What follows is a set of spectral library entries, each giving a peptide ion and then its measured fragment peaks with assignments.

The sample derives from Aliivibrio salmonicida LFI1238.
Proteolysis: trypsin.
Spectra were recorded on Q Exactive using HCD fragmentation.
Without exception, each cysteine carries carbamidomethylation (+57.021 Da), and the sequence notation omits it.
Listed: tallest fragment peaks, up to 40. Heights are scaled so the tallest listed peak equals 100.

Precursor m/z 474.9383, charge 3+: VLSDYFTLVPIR
385.255,100.00 (y3) | 120.081,78.91 (Imm-F) | 136.076,54.10 (Imm-Y) | 175.119,53.81 (y1) | 185.165,52.05 (a2) | 484.324,41.58 (y4)
597.408,25.51 (y5) | 213.160,19.60 (b2) | 698.455,19.02 (y6) | 368.228,18.19 (y3-NH3) | 193.131,16.71 (y3^2) | 187.144,15.27 (int. TL-CO)
183.149,14.15 (int. PI-CO) | 129.102,13.12 | 288.202,11.67 (y2) | 215.139,11.00 (int. TL) | 366.129,10.94 (int. SDY) | 211.144,8.64 (int. PI)
283.144,6.46 (int. YF-CO) | 246.036,6.36 | 200.139,5.84 | 169.133,5.79 (int. VP-CO) | 279.097,5.76 (int. DY) | 316.150,5.75 (int. LSD)
158.092,5.73 (y1-NH3) | 147.113,5.62 | 201.123,5.48 (int. LS) | 271.176,5.33 (y2-NH3) | 274.031,5.09 | 143.118,5.07
827.512,5.06 (y7-H2O) | 311.139,5.00 (int. YF) | 197.128,4.89 (int. VP) | 251.102,4.82 (int. DY-CO) | 203.066,4.50 (int. SD) | 183.112,4.45 (int. LS-H2O)
394.175,4.45 | 415.219,4.42 (b4) | 130.086,4.30 | 298.187,4.06
Confidence: 99%

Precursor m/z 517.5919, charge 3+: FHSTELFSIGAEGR
489.241,100.00 (y5) | 120.081,57.86 (Imm-F) | 232.140,24.48 (y2) | 689.357,21.90 (y7) | 285.134,19.71 (b2) | 173.128,17.24 (int. SI-CO)
715.340,16.89 (b6) | 602.325,14.89 (y6) | 432.220,12.87 (y4) | 602.256,12.62 (b5) | 175.119,10.16 (y1) | 931.430,8.99 (b8-H2O)
158.092,7.32 (y1-NH3) | 110.072,6.92 (Imm-H) | 361.183,6.63 (y3) | 721.395,6.62 | 461.247,5.75 | 584.246,5.28 (b5-H2O)
588.354,5.08 | 215.114,4.97 (y2-NH3) | 268.108,4.93 | 171.113,4.75 (int. IG) | 372.167,4.53 (b3) | 697.329,4.31 (b6-H2O)
720.392,4.19 | 129.066,4.02 (int. GA) | 687.345,3.99 (a6) | 472.214,3.84 (y5-NH3) | 201.123,3.79 (int. SI) | 862.409,3.68 (b7)
326.146,3.57 (int. HST) | 949.440,3.34 (b8) | 199.108,3.34 | 225.098,3.25 (int. HS) | 587.352,3.19 | 136.076,3.17
217.097,3.10 (int. FS-H2O) | 257.140,3.05 (a2) | 784.359,2.99 | 235.108,2.92 (int. FS)
Confidence: 99%

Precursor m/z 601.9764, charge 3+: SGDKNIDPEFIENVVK
730.336,100.00 (b7) | 848.487,70.90 (y7) | 227.103,65.53 (int. PE) | 701.419,64.21 (y6) | 588.336,56.69 (y5) | 129.102,51.22 (y1-H2O)
199.108,41.77 (int. PE-CO) | 502.226,39.31 (b5) | 615.311,29.79 (b6) | 233.165,28.27 | 147.113,28.05 (y1) | 956.431,27.81 (b9)
459.292,25.66 (y4) | 294.161,25.56 | 246.181,24.80 (y2) | 343.161,24.21 (int. NID) | 501.304,22.02 | 365.672,21.53 (b7^2)
537.795,20.59 (y9^2) | 1074.582,19.60 (y9) | 357.177,19.09 (int. IEN) | 374.171,16.71 (int. PEF) | 130.086,16.26 (y1-NH3) | 244.093,16.17 (int. EN)
977.532,14.73 (y8) | 183.149,14.33 | 249.123,14.03 | 586.284,13.73 | 484.215,13.56 (b5-H2O) | 388.182,13.54 (b4)
145.061,13.12 (b2) | 226.119,13.05 | 713.310,12.43 (b7-NH3) | 456.247,12.18 (int. IENV) | 136.076,11.45 | 143.118,11.01
244.129,10.78 (int. DK) | 712.327,10.53 (b7-H2O) | 598.285,10.49 (b6-NH3) | 325.151,10.33
Confidence: 99%

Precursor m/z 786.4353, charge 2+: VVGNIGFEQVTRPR
199.180,100.00 | 129.102,80.91 | 171.149,67.43 (a2) | 227.175,60.52 | 272.171,59.36 (y2) | 1072.553,49.21 (y9-NH3)
777.924,44.26 (p-NH3^2) | 248.160,43.72 | 199.144,43.34 (b2) | 370.208,39.31 (b4) | 960.429,38.96 | 687.368,38.79 (y12^2)
147.113,36.38 | 136.076,33.90 | 175.119,33.07 (y1) | 1089.585,32.47 (y9) | 120.081,32.45 (Imm-F) | 673.318,24.60
200.139,23.71 | 110.072,23.63 | 466.266,23.61 (b5-NH3) | 580.285,23.29 | 319.197,22.11 | 300.155,20.93
736.902,20.50 (y13^2) | 130.086,19.00 | 756.449,18.25 (y6) | 172.072,17.42 (int. GN) | 1356.704,17.29 (y12-NH3) | 512.293,16.69 (y4-NH3)
658.856,16.34 (y11^2) | 413.238,16.29 | 846.456,16.05 | 739.419,15.93 (y6-NH3) | 769.421,15.81 | 1300.701,15.47 (b12)
1345.627,15.44 | 602.336,15.07 | 271.140,14.92 (int. VGN) | 868.464,14.74 (y7-NH3)
Confidence: 99%